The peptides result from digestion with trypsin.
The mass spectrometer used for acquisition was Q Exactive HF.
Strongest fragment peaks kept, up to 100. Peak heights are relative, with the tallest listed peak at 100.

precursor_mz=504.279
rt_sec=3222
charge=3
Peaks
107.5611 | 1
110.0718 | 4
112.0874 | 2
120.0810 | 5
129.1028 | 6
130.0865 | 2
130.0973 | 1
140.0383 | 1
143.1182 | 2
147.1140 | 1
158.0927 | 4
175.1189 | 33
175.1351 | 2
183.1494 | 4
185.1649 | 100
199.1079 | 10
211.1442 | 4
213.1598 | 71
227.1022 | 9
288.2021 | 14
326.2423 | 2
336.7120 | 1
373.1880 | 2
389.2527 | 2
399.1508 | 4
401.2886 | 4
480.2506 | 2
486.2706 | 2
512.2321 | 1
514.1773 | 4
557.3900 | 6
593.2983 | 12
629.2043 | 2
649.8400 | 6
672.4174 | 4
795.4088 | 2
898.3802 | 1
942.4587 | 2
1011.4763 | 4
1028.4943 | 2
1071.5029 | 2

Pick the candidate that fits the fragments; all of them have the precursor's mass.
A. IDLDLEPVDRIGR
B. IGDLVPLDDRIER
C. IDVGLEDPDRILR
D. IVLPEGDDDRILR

Pick D, IVLPEGDDDRILR.

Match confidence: 99%
Marked peaks: y1 (175.1189); y2 (288.2021); y3 (401.2886); y4 (557.3900); y5 (672.4174); y5^2 (336.7120); y8^2 (480.2506); y10^2 (593.2983); y11^2 (649.8400); b2 (213.1598); b3 (326.2423); y1-17 (158.0927); y8-17 (942.4587); y9-17 (1071.5029); a2 (185.1649); LP-28 internal (183.1494); PE-28 internal (199.1079); LP internal (211.1442); PE internal (227.1022); PEGD internal (399.1508); PEGDD internal (514.1773); PEGDDD internal (629.2043); R-17 immonium (112.0874)